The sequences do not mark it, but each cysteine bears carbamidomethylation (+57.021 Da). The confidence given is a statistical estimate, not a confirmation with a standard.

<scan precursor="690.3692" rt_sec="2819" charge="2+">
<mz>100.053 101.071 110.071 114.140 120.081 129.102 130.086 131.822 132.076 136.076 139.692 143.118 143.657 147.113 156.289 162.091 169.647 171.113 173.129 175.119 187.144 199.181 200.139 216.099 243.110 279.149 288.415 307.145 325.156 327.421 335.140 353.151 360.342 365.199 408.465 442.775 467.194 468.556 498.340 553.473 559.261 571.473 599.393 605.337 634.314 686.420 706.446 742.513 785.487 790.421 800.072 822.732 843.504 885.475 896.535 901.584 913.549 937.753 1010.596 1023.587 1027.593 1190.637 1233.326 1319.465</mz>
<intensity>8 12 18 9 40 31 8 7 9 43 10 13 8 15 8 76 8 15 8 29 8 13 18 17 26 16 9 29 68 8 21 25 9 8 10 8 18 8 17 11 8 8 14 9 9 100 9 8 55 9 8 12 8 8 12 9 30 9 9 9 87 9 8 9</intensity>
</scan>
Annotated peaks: {"Imm-Q": 101.071, "Imm-F": 120.081, "Imm-Y": 136.076, "a1": 162.091, "y1": 175.119, "NQ internal": 243.110, "a2": 325.156, "b2-18": 335.140, "b2": 353.151, "b3": 467.194, "y4": 498.340, "y5": 599.393, "y6": 686.420, "y7": 785.487, "y8": 913.549, "y9": 1027.593}
Interpretation: [+42.0106]-FYNQVSTPLLR (0.99)
Modified residues: acetylation on the N-terminus
Monoisotopic mass: 1378.7245 Da
Mass error: -0.5 ppm
Intensity explained: 56%
Bond coverage: 7 of 10
From protein: Inter-alpha-trypsin inhibitor heavy chain H2 (ITIH2, P19823)
Protein positions: 489-499
Taxon: Homo sapiens
Precursor neutral mass: 1378.724 Da

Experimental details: Species: Homo sapiens. Proteolysis was carried out with trypsin. Frag. method: HCD.